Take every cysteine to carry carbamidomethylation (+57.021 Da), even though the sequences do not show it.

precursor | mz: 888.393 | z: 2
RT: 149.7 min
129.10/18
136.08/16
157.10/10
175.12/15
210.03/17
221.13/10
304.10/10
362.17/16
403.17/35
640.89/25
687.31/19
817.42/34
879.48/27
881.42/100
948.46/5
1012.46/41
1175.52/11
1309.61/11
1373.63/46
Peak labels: 129.10 a2, 136.08 Y immonium, 157.10 b2, 304.10 internal GMD, 362.17 internal PTY, 403.17 b4, 687.31 y11(2+), 817.42 y7-CH4SO, 881.42 y7, 948.46 y8-CH4SO, 1012.46 y8, 1175.52 y9, 1373.63 y11
Interpretation: VGMDPTYMPFQM(+15.99)TNK
ID confidence: highly likely, 90%
Other contenders: none
Modified residues: oxidation on M12; Elemental formula: C77H118N18O24S3; Share of listed intensity explained: 77%; Backbone bonds with an ion: 5 of 14; Protein: Amino acid ABC transporter, periplasmic amino acid-binding protein (PP_5024, Q88D05); Residues: 38-52; Neutral mass: 1774.771 Da; Residues whose order the peaks leave open: V1-G2, M3-D4, P5-T6, P9-K15

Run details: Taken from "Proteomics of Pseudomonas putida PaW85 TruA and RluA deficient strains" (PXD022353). The material is from Pseudomonas putida KT2440. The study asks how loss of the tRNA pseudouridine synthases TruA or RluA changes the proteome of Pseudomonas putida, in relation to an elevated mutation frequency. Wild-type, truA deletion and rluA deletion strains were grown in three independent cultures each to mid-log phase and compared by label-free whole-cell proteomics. Sample details: strain: PaW85 (KT2440 isogenic); material: whole cells; genotype: wild type; medium: M9 glucose + casamino acids; time: mid-log phase. The enzyme used for digestion was trypsin. Instrument = LTQ Orbitrap XL.